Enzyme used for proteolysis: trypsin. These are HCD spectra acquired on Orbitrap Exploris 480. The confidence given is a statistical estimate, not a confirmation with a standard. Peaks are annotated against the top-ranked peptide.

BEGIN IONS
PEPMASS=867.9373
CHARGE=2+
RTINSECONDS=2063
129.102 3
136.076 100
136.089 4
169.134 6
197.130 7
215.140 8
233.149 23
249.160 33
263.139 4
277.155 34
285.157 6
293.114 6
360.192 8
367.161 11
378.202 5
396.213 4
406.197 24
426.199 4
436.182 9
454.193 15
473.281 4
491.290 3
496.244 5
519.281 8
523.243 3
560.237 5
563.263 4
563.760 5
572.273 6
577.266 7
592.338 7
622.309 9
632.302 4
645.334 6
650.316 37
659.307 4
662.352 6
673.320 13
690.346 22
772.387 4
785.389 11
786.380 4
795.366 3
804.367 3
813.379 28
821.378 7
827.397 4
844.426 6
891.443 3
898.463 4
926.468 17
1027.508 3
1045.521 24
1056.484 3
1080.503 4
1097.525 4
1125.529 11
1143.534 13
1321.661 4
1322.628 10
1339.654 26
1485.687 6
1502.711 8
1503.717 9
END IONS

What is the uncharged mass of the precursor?
1733.860 Da, i.e. (m/z − 1.00728) × 2.

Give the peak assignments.
233.149 -> y2; 396.213 -> y3; 592.338 -> y5; 891.443 -> y8; 1045.521 -> y10; 277.155 -> b2; 406.197 -> b3; 519.281 -> b4; 690.346 -> b6; 844.426 -> b8; 1143.534 -> b11; 1339.654 -> b13; 1502.711 -> b14; 215.140 -> y2-H2O; 1027.508 -> y10-H2O; 673.320 -> b6-NH3; 827.397 -> b8-NH3; 1125.529 -> b11-H2O; 1322.628 -> b13-NH3; 1485.687 -> b14-NH3; 249.160 -> a2; 378.202 -> a3; 491.290 -> a4; 662.352 -> a6; 169.134 -> int. PV-CO; 197.130 -> int. PV; 263.139 -> int. VY; 285.157 -> int. IGN; 293.114 -> int. YE; 360.192 -> int. PVY; 367.161 -> int. PGPD; 454.193 -> int. PGPDS; 496.244 -> int. PDSPV; 659.307 -> int. PDSPVY; 136.076 -> Y immonium; 1503.717 -> b14 M+1

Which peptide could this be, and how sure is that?
IYEIGNPGPDSPVYIT
Match confidence: very strong, 99%

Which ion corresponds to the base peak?
m/z 136.076, ion Y immonium, the immonium ion of tyrosine.